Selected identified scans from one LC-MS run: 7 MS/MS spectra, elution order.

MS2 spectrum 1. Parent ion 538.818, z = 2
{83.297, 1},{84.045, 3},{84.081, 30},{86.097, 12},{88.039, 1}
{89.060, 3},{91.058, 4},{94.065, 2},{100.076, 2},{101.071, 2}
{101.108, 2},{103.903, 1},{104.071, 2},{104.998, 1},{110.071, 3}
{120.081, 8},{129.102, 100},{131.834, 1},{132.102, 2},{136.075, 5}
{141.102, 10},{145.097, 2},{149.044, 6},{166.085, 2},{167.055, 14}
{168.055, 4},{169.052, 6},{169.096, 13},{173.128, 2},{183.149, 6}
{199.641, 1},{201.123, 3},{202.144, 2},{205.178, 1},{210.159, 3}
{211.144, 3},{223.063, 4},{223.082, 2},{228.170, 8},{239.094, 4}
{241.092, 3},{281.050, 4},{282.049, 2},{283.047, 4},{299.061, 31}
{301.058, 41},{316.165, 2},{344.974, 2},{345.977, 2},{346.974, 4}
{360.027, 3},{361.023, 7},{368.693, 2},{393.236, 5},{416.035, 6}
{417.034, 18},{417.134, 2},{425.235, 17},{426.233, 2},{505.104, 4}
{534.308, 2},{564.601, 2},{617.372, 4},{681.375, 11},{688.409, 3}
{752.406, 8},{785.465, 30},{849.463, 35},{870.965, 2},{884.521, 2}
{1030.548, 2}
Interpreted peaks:
m/z 132.10: y1
m/z 534.31: y4
m/z 681.38: y5
m/z 752.41: y6
m/z 849.46: y7
m/z 425.24: y7++
m/z 228.17: b2
m/z 617.37: y5-CH4SO
m/z 688.41: y6-CH4SO
m/z 785.47: y7-CH4SO
m/z 393.24: y7-CH4SO++
m/z 210.16: b2-H2O
m/z 211.14: b2-NH3
m/z 101.11: a1
m/z 316.17: int. PAF
m/z 84.08: K-NH3 immonium
m/z 86.10: L/I immonium
m/z 120.08: F immonium
Proposed peptide: KVPAFVRM[+15.9949]I (prob. 0.99)
Matched intensity: 34% | From protein: Phosphatidylinositol transfer protein beta isoform (PITPNB, P48739) | Residues: 67-75 | Neutral mass: 1075.621 Da

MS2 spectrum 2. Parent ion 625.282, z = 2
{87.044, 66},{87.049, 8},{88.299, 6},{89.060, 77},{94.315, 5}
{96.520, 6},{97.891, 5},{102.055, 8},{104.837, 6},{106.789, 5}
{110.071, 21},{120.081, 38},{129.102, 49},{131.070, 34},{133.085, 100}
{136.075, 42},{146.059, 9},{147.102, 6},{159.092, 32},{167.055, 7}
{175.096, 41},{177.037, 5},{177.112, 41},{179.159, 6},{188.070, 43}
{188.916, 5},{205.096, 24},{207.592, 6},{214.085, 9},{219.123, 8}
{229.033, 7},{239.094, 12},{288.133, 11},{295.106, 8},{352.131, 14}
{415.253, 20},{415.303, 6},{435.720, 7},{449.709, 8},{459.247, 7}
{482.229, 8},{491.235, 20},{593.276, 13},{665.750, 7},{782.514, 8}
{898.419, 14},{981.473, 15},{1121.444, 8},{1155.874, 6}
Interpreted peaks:
m/z 205.10: y1
m/z 352.13: y2
m/z 1121.44: y8
m/z 459.25: b4
m/z 898.42: b7
m/z 449.71: b7++
m/z 288.13: y2-CH4SO
m/z 593.28: p-CH4SO++
m/z 102.06: E immonium
m/z 120.08: F immonium
m/z 136.08: Y immonium
m/z 159.09: W immonium
Proposed peptide: KSKDYEFM[+15.9949]W (prob. 0.99)
Matched intensity: 24% | From protein: Creatine kinase B-type (CKB, P12277) | Residues: 265-273 | Neutral mass: 1248.549 Da

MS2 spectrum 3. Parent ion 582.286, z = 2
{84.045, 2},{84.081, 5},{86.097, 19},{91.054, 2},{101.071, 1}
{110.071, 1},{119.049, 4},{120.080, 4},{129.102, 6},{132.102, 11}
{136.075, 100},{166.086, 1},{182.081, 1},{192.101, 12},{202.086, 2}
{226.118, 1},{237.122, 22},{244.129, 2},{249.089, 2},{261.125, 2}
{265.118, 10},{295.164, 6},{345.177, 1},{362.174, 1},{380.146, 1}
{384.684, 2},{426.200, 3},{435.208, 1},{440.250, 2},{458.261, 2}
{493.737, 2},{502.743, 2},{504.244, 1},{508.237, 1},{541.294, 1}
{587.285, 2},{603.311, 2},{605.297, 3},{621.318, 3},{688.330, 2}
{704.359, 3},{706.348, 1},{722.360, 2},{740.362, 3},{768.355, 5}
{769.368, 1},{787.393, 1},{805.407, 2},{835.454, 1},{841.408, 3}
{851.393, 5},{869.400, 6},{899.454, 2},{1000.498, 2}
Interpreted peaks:
m/z 132.10: y1
m/z 295.16: y2
m/z 899.45: y7
m/z 1000.50: y8
m/z 265.12: b2
m/z 380.15: b3
m/z 508.24: b4
m/z 621.32: b5
m/z 768.36: b6
m/z 384.68: b6++
m/z 869.40: b7
m/z 435.21: b7++
m/z 835.45: y7-CH4SO
m/z 603.31: b5-H2O
m/z 704.36: b6-CH4SO
m/z 805.41: b7-CH4SO
m/z 851.39: b7-H2O
m/z 426.20: b7-H2O++
m/z 237.12: a2
m/z 740.36: a6
m/z 841.41: a7
m/z 244.13: int. DK
m/z 249.09: int. M[+15.9949]T
m/z 261.13: int. IM[+15.9949]
m/z 345.18: int. TDK
m/z 362.17: int. IM[+15.9949]T
m/z 458.26: int. TDKI
m/z 504.24: int. DKIM[+15.9949]
m/z 84.08: K-NH3 immonium
m/z 86.10: L/I immonium
m/z 136.08: Y immonium
Proposed peptide: YTDKIM[+15.9949]TYL (prob. 0.99)
Matched intensity: 81% | From protein: Cytosolic purine 5'-nucleotidase (NT5C2, P49902) | Residues: 255-263 | Neutral mass: 1162.557 Da

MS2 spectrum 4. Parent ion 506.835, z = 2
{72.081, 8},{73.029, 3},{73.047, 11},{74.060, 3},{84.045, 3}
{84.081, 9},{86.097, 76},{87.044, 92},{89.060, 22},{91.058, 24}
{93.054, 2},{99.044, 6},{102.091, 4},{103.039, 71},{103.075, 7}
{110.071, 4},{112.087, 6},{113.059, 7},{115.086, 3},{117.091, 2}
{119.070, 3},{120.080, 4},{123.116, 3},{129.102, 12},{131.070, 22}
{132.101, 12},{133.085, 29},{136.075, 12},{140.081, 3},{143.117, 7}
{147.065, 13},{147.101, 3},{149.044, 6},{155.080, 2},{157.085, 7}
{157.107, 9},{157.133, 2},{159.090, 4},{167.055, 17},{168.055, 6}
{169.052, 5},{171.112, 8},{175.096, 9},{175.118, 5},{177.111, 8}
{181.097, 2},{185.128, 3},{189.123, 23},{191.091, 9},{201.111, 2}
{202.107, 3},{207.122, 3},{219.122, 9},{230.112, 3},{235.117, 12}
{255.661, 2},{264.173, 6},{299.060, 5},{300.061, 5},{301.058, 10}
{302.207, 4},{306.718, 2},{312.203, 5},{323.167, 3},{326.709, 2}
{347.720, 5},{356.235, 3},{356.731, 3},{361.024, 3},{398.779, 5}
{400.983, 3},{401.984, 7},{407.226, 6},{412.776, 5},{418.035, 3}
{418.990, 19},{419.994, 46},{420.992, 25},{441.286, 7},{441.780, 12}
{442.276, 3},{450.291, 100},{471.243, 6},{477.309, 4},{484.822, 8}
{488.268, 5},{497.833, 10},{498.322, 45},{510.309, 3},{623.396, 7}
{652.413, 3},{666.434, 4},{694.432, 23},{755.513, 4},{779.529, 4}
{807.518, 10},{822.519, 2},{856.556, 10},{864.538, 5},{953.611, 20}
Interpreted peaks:
m/z 132.10: y1
m/z 189.12: y2
m/z 302.21: y3
m/z 755.51: y7
m/z 856.56: y8
m/z 264.17: b4++
m/z 356.24: b6++
m/z 412.78: b7++
m/z 441.29: b8++
m/z 171.11: y2-H2O
m/z 510.31: b4-NH3
m/z 255.66: b4-NH3++
m/z 623.40: b5-NH3
m/z 312.20: b5-NH3++
m/z 694.43: b6-NH3
m/z 347.72: b6-NH3++
m/z 807.52: b7-NH3
m/z 864.54: b8-NH3
m/z 497.83: p-H2O++
m/z 498.32: p-NH3++
m/z 74.06: T immonium
m/z 86.10: L/I immonium
m/z 112.09: R-NH3 immonium
Proposed peptide: RTLRLALGL (prob. 0.99)
Matched intensity: 25% | From protein: Metalloproteinase inhibitor 2 (TIMP2, P16035) | Residues: 6-14 | Neutral mass: 1011.655 Da

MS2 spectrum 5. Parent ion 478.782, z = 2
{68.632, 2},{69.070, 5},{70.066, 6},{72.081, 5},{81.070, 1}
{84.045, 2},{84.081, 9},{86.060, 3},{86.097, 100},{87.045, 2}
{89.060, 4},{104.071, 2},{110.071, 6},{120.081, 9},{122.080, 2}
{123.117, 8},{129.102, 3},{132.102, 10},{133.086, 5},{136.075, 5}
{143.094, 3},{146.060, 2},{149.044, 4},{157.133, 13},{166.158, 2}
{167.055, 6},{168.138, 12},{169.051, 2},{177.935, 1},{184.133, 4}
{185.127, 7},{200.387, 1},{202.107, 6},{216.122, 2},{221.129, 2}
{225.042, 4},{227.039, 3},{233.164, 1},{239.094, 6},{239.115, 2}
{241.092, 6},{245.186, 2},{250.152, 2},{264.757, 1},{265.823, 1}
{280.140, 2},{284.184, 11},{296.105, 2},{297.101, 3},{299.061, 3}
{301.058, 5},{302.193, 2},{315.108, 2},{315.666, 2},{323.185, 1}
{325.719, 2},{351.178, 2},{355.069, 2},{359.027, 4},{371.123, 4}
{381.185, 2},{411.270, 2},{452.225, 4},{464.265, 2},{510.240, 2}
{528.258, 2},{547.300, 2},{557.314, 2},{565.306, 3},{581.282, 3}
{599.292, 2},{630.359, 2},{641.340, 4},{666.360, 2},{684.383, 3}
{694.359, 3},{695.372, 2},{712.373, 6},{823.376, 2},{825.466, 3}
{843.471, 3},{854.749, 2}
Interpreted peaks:
m/z 132.10: y1
m/z 245.19: y2
m/z 630.36: y5
m/z 843.47: y8
m/z 185.13: b2
m/z 464.27: b5
m/z 565.31: b6
m/z 712.37: b7
m/z 825.47: b8
m/z 547.30: b6-H2O
m/z 694.36: b7-H2O
m/z 157.13: a2
m/z 684.38: a7
m/z 239.12: int. HT
m/z 280.14: int. AAH
m/z 351.18: int. AAAH
m/z 381.19: int. AAHT
m/z 86.10: L/I immonium
m/z 110.07: H immonium
m/z 120.08: F immonium
Proposed peptide: IAAAHTFLL (prob. 0.95)
Matched intensity: 47% | From protein: Cartilage-associated protein (CRTAP, O75718) | Residues: 165-173 | Neutral mass: 955.549 Da

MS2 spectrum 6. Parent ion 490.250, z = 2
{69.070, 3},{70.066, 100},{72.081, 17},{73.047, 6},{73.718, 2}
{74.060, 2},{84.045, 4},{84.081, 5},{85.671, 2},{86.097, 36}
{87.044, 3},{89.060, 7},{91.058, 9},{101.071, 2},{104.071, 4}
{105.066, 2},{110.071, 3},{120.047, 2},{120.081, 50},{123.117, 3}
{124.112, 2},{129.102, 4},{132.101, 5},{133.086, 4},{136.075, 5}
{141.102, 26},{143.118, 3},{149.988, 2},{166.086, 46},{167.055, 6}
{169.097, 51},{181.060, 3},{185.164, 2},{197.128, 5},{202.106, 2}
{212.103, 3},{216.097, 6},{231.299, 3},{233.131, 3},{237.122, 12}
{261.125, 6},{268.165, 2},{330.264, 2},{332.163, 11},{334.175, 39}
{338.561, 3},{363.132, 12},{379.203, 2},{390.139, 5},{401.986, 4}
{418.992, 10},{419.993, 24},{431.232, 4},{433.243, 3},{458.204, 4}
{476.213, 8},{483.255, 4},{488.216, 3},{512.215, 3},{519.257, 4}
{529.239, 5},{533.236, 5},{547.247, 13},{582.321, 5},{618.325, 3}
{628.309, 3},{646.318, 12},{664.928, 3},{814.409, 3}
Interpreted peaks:
m/z 166.09: y1
m/z 237.12: y2
m/z 334.18: y3
m/z 433.24: y4
m/z 216.10: b2
m/z 363.13: b3
m/z 476.21: b4
m/z 547.25: b5
m/z 646.32: b6
m/z 814.41: b8
m/z 458.20: b4-H2O
m/z 483.26: b5-CH4SO
m/z 529.24: b5-H2O
m/z 582.32: b6-CH4SO
m/z 628.31: b6-H2O
m/z 519.26: a5
m/z 618.33: a6
m/z 141.10: int. PA-CO
m/z 169.10: int. PA
m/z 197.13: int. VP
m/z 233.13: int. M[+15.9949]I-CO
m/z 261.13: int. M[+15.9949]I
m/z 268.17: int. AVP
m/z 332.16: int. M[+15.9949]IA
m/z 431.23: int. M[+15.9949]IAV
m/z 70.07: P immonium
m/z 72.08: V immonium
m/z 84.05: Q-NH3 immonium
m/z 86.10: L/I immonium
m/z 101.07: Q immonium
m/z 120.08: F immonium
Proposed peptide: SQM[+15.9949]IAVPAF (prob. 0.99)
Matched intensity: 75% | From protein: Protein EFR3 homolog A (EFR3A, Q14156) | Residues: 609-617 | Neutral mass: 978.485 Da

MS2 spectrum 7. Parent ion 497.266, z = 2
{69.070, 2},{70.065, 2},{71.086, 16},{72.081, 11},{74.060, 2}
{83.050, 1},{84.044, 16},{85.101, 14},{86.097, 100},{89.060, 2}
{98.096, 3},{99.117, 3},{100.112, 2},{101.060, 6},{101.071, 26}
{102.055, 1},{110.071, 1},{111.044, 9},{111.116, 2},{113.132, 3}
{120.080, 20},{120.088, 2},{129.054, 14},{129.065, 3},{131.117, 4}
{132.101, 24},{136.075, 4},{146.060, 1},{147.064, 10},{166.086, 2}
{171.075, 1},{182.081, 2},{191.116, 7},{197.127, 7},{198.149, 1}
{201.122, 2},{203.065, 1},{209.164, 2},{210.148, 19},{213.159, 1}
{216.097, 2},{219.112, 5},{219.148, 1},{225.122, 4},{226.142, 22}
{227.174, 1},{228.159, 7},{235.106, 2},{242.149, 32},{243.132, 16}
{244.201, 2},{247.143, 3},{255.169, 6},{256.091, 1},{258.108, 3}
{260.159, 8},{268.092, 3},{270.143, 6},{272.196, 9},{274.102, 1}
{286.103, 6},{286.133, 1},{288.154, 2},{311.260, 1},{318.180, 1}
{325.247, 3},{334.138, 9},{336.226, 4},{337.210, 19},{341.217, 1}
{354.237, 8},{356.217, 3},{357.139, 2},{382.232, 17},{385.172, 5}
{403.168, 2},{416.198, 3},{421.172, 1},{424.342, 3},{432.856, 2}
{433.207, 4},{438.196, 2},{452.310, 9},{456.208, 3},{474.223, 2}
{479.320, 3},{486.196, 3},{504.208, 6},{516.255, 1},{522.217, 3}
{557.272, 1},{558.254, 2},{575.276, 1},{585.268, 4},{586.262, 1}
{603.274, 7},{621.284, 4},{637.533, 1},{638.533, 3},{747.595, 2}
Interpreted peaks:
m/z 132.10: y1
m/z 260.16: y2
m/z 219.11: b2
m/z 334.14: b3
m/z 421.17: b4
m/z 522.22: b5
m/z 621.28: b6
m/z 242.15: y2-H2O
m/z 243.13: y2-NH3
m/z 356.22: y3-NH3
m/z 504.21: b5-H2O
m/z 603.27: b6-H2O
m/z 191.12: a2
m/z 256.09: int. ADS-H2O
m/z 270.14: int. STV-H2O
m/z 274.10: int. ADS
m/z 288.15: int. STV
m/z 341.22: int. VLQ
m/z 72.08: V immonium
m/z 74.06: T immonium
m/z 84.04: Q-NH3 immonium
m/z 86.10: L/I immonium
m/z 101.07: Q immonium
m/z 120.08: F immonium
Proposed peptide: FADSTVLQL (prob. 0.98)
Matched intensity: 49% | From protein: Nucleoside diphosphate phosphatase ENTPD5 (ENTPD5, O75356) | Residues: 393-401 | Neutral mass: 992.517 Da

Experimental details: The sample originates from Homo sapiens. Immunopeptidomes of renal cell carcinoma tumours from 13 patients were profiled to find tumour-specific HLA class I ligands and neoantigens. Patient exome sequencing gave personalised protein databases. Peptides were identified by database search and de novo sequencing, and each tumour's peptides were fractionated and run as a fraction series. No digest: the peptides were measured without adding a protease. Acquisition was done on Q Exactive HF.